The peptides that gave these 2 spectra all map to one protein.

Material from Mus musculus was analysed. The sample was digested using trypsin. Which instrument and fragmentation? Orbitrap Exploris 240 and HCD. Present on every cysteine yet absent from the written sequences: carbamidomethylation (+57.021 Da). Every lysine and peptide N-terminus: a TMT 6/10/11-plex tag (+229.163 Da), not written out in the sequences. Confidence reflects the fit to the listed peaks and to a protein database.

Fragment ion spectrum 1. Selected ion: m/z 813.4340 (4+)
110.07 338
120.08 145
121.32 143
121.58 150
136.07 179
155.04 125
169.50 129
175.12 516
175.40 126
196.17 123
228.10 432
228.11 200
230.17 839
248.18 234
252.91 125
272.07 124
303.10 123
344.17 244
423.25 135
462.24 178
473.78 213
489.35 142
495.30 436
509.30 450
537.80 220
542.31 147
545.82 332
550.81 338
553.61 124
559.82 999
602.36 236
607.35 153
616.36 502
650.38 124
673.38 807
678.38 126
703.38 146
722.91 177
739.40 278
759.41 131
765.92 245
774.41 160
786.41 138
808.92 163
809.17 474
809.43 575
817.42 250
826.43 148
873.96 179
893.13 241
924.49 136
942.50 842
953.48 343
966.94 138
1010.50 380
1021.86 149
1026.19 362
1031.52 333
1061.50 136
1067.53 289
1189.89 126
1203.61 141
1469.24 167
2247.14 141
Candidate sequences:
1. EKETATLNCQSSGSKPAAQLTWR	near certain, 99%
Matched peaks: 175.12 = y1, 230.17 = whole tag, 344.17 = y2-NH3, 423.25 = b3 2+, 462.24 = y3, 473.78 = b4 2+, 509.30 = b5 2+, 550.81 = b6-H2O 2+, 559.82 = b6 2+, 607.35 = b7-H2O 2+, 616.36 = b7 2+, 650.38 = y9 2+, 673.38 = b8 2+, 703.38 = y5, 765.92 = y12 2+, 774.41 = y6, 808.92 = precursor-H2O 4+, 809.17 = precursor-NH3 4+, 809.43 = y13 2+, 817.42 = b10 2+, 826.43 = b17 3+, 924.49 = y8-H2O, 942.50 = y8, 953.48 = y15 2+, 1010.50 = y16 2+, 1026.19 = b22 3+, 1203.61 = y20 2+

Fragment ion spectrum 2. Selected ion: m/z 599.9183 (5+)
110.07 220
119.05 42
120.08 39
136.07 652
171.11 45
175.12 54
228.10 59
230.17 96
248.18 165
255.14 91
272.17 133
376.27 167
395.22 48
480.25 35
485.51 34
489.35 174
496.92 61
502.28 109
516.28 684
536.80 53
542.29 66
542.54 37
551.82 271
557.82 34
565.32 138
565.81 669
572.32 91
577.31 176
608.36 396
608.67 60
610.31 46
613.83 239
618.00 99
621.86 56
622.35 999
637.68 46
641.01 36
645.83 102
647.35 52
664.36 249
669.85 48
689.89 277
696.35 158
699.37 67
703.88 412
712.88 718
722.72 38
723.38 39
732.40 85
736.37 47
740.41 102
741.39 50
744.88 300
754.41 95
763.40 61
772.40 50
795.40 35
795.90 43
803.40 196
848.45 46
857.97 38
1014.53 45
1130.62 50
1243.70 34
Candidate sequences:
1. STSQRIEVLYTPTAM(ox)IRPEPAHPR	near certain, 99%
Matched peaks: 110.07 = Imm-H, 136.07 = Imm-Y, 175.12 = y1, 230.17 = whole tag, 255.14 = y2-NH3, 272.17 = y2, 395.22 = b5 2+, 480.25 = y8 2+, 496.92 = y13 3+, 516.28 = b7 2+, 536.80 = y9 2+, 565.81 = b8 2+, 577.31 = y5, 610.31 = y10 2+, 613.83 = y11-CH4SO 2+, 622.35 = b9 2+, 645.83 = y11 2+, 664.36 = y12-CH4SO 2+, 696.35 = y12 2+, 703.88 = b10 2+, 712.88 = y13-CH4SO 2+, 736.37 = y13-NH3 2+, 744.88 = y13 2+, 754.41 = b11 2+, 763.40 = y14-CH4SO 2+, 772.40 = b5-NH3, 795.40 = y14 2+, 795.90 = y14 2+ M+1, 803.40 = y7, 1014.53 = b7-NH3, 1130.62 = b8, 1243.70 = b9

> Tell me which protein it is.
Cell adhesion molecule 3 (Cadm3, Q99N28).

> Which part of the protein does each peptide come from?
EKETATLNCQSSGSKPAAQLTWR (142-164), STSQRIEVLYTPTAMIRPEPAHPR (220-243).

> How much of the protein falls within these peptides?
That is 47 of 396 residues, so 12%.